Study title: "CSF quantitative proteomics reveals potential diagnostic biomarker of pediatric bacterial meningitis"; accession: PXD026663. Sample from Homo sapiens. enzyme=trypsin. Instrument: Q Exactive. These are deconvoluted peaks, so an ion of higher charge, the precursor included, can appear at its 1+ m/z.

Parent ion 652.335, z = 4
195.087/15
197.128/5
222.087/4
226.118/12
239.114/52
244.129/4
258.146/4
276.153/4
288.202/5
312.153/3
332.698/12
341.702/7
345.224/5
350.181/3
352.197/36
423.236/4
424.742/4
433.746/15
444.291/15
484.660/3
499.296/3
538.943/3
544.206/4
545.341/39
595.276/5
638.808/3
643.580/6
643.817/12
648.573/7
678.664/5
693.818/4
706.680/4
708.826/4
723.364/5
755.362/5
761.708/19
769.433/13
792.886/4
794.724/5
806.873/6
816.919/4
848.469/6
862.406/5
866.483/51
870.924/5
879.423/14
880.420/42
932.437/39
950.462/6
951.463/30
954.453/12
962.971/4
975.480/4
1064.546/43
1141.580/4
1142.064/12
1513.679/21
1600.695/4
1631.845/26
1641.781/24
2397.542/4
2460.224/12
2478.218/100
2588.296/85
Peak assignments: 312.153 [internal-PVD]; 332.698 [y6-H2O++]; 341.702 [y6++]; 345.224 [y3]; 424.742 [y8-H2O++]; 433.746 [y8++]; 444.291 [y4]; 545.341 [y5]; 769.433 [y7]; 848.469 [y8-H2O]; 862.406 [b14-NH3++]; 866.483 [y8]; 870.924 [b14++]; 954.453 [b16-NH3++]; 962.971 [b16++]; 975.480 [b8]; 1631.845 [y14]; 1641.781 [b13]; 2460.224 [y21-H2O]; 2478.218 [y21]
Sequences that fit: {"KPVDEYKDC[Carbamidomethyl]H[Carbamidomethyl]LAQVPSHTVVAR": "outside chance, 35%"}